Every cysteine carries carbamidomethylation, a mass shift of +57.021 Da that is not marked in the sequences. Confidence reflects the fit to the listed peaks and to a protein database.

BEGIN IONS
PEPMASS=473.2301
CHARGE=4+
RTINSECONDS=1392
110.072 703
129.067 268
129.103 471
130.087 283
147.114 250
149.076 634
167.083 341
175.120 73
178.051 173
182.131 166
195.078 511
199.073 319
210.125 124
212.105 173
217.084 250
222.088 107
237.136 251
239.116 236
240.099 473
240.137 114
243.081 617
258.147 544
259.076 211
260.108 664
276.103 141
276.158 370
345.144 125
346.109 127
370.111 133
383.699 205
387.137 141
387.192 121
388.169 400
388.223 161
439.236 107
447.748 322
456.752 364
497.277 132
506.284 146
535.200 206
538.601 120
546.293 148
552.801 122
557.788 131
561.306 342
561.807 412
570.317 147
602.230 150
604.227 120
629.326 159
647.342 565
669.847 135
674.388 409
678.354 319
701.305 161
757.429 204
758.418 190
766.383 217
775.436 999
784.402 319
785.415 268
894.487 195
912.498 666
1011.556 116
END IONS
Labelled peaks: 147.11: y1 +K, 276.16: y2 +E, 561.31: y4 +RE, 674.39: y5 +L, 775.44: y6 +T, 388.22: y6++, 912.50: y7 +H, 456.75: y7++, 1011.56: y8 +V, 506.28: y8++, 570.32: y9++ +Q, 678.35: y11++ +SE, 260.11: b2 +MQ, 388.17: b3 +Q, 535.20: b4 +M(+15.99), 129.10: y1-H2O, 130.09: y1-NH3, 258.15: y2-H2O, 387.19: y3-H2O, 757.43: y6-H2O, 894.49: y7-H2O, 447.75: y7-H2O++, 497.28: y8-H2O++, 561.81: y9-NH3++, 669.85: y11-NH3++, 243.08: b2-NH3, 604.23: b5-H2O, 199.07: int SE-H2O, 217.08: int SE, 237.14: int VH, 239.12: int HT, 276.10: int QM(+15.99), 345.14: int SEQ, 110.07: imm. H
Likeliest peptide: MQQM(+15.99)SEQVHTLREEK (prob. 70%) / M(+15.99)QQMSEQVHTLREEK (prob. 25%)
Organism: Homo sapiens

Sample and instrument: Sample from Homo sapiens. The protease used was trypsin. The technique used to fragment the peptides was HCD.